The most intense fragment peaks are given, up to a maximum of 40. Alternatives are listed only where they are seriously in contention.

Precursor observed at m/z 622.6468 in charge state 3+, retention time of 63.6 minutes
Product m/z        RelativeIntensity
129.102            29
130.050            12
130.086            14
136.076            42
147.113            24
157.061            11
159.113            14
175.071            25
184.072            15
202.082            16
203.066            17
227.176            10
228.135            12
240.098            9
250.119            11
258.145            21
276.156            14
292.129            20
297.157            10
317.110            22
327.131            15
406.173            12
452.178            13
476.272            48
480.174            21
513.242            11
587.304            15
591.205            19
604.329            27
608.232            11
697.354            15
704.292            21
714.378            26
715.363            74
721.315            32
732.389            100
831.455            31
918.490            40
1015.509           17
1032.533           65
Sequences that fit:
- DSNYQLLNSVQQSLEK [99%]
Modified residues: none; Explained intensity: 89%; Cleavages seen: 13 of 15; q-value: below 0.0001; Observed mass: 1864.919 Da; Order not fixed by the main ion series: D1-S2, S13-L14
Identified fragments: y1 +K 147.11; y2 +E 276.16; y4 +SL 476.27; y5 +Q 604.33; y6 +Q 732.39; y7 +V 831.46; y8 +S 918.49; y9 +N 1032.53; b2 +DS 203.07; b3 +N 317.11; b4 +Y 480.17; b5 +Q 608.23; b6 +L 721.32; y1-H2O 129.10; y1-NH3 130.09; y2-H2O 258.15; y5-NH3 587.30; y6-H2O 714.38; y6-NH3 715.36; y9-NH3 1015.51; b5-NH3 591.21; b6-NH3 704.29; a2 175.07; a4 452.18; SN-H2O internal 184.07; SN internal 202.08; LL internal 227.18; LN internal 228.14; YQ internal 292.13; NYQ internal 406.17; Y immonium 136.08

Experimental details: The biological material was derived from Schistosoma mansoni. Sample details: material: esophageal fragment; time: adult, 45 days after mouse infection. Digestion was done with trypsin.